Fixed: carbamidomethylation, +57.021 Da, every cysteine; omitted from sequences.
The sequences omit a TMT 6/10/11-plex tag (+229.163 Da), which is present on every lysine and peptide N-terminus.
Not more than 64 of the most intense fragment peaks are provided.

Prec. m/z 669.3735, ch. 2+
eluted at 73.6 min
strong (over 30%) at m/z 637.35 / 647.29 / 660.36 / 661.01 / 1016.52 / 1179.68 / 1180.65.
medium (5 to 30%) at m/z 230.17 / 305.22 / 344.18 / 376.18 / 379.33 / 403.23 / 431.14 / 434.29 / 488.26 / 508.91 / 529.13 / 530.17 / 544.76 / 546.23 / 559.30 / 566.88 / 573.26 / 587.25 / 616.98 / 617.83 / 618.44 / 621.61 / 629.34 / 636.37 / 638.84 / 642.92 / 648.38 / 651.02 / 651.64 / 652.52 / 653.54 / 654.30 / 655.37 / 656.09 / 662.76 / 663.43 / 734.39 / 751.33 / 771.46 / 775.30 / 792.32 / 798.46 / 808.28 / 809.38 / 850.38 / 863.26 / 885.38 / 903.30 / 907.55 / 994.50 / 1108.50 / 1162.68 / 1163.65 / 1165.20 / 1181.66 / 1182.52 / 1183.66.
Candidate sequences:
1. NSGVSTQLFR (0.99)
Mods: only the fixed ones
Precursor mass error: +1.7 ppm
Explained intensity: 45%
Bond coverage: 8 of 9
Species: Paratrimastix pyriformis
Matched peaks: 660.36: p-H2O++, 647.29: y5-NH3, 1016.52: b8, 994.50: y9, 1163.65: b9, 907.55: y8, 903.30: b7, 587.25: b4, 751.33: y6, 344.18: b1, 648.38: y5-NH3 isotope, 488.26: b3, 546.23: y4-NH3, 376.18: y6++, 559.30: a4, 775.30: b6, 431.14: b2, 403.23: a2, 734.39: y6-NH3, 885.38: b7-H2O, 850.38: y7

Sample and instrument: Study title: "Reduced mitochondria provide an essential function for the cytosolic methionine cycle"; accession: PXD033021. Sample origin: Paratrimastix pyriformis. Experimental condition: material: cells; tmt channels: differential centrifugation subcellular fractions (LOPIT). Protease: trypsin. MS/MS on Orbitrap Fusion, fragmentation by CID. Fragment m/z values are accurate only to about 0.5.